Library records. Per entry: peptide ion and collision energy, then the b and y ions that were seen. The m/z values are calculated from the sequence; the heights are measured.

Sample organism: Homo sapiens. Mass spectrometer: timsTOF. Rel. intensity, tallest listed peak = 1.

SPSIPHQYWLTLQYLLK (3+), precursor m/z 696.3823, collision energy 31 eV
272.124,0.26 (b3)
373.281,0.33 (y3)
374.193,0.50 (b7++)
385.208,0.43 (b4)
455.725,1.00 (b8++)
536.344,0.22 (y4)
548.764,0.42 (b9++)
589.353,0.09 (y9++)
605.306,0.28 (b10++)
655.830,0.41 (b11++)
664.403,0.15 (y5)
734.914,0.40 (y11++)
747.378,0.16 (b7)
776.401,0.22 (b13++)
777.487,0.22 (y6)
851.969,0.30 (y13++)
878.535,0.55 (y7)
908.511,0.26 (y14++)
910.442,0.54 (b8)
952.027,0.30 (y15++)
991.619,0.53 (y8)
1000.554,0.31 (y16++)
1096.521,0.21 (b9)
1177.698,0.10 (y9)
1209.605,0.17 (b10)
1340.761,0.17 (y10)

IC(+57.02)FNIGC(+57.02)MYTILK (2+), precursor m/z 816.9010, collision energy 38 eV
260.197,0.28 (y2)
274.122,0.63 (b2)
373.281,0.56 (y3)
421.190,0.42 (b3)
474.329,0.48 (y4)
535.233,1.00 (b4)
637.392,0.32 (y5)
648.317,0.42 (b5)
705.339,0.41 (b6)
768.432,0.46 (y6)
865.370,0.27 (b7)
928.463,0.27 (y7)
985.485,0.40 (y8)
996.410,0.37 (b8)
1098.569,0.80 (y9)
1212.612,0.37 (y10)
1359.680,0.94 (y11)

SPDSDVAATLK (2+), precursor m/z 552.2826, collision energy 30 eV
300.119,0.44 (b3)
361.245,0.56 (y3)
387.151,0.22 (b4)
432.282,0.60 (y4)
502.178,0.52 (b5)
503.319,0.52 (y5)
601.246,0.42 (b6)
602.387,0.37 (y6)
672.284,0.54 (b7)
717.414,0.62 (y7)
743.321,0.46 (b8)
804.446,0.97 (y8)
844.368,0.30 (b9)
919.473,1.00 (y9)
957.452,0.52 (b10)
1016.526,0.34 (y10)

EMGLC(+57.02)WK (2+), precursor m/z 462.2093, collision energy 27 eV
318.112,0.23 (b3)
333.192,0.31 (y2)
431.196,0.13 (b4)
493.223,0.27 (y3)
591.227,0.16 (b5)
606.307,0.64 (y4)
663.328,1.00 (y5)
794.369,0.16 (y6)

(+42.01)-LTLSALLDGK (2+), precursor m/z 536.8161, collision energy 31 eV
204.134,0.18 (y2)
257.150,0.29 (b2)
319.161,0.52 (y3)
432.245,0.55 (y4)
457.266,0.48 (b4)
528.303,0.38 (b5)
545.329,0.29 (y5)
616.366,0.73 (y6)
703.398,1.00 (y7)
816.483,0.68 (y8)
917.530,0.48 (y9)

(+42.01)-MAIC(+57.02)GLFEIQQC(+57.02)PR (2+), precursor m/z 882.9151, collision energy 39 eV
688.316,1.00 (b6)
688.320,0.36 (y5)
835.384,0.30 (b7)
930.446,0.45 (y7)
1077.511,0.45 (b9)
1077.515,0.68 (y8)

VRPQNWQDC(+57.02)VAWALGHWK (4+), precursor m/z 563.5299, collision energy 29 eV
235.629,1.00 (y3++)
298.169,0.89 (b5++)
333.192,0.25 (y2)
391.209,0.77 (b6++)
470.251,0.49 (y3)
481.288,0.61 (b4)
512.752,0.79 (b8++)
527.273,0.47 (y4)
534.293,0.33 (y9++)
592.767,0.56 (b9++)
595.331,0.32 (b5)
614.308,0.49 (y10++)
640.357,0.36 (y5)
671.822,0.73 (y11++)
711.394,0.15 (y6)
735.851,0.53 (y12++)
781.410,0.52 (b6)
828.891,0.52 (y13++)
897.473,0.81 (y7)
968.510,0.20 (y8)
1024.496,0.30 (b8)
1067.578,0.36 (y9)
1227.609,0.24 (y10)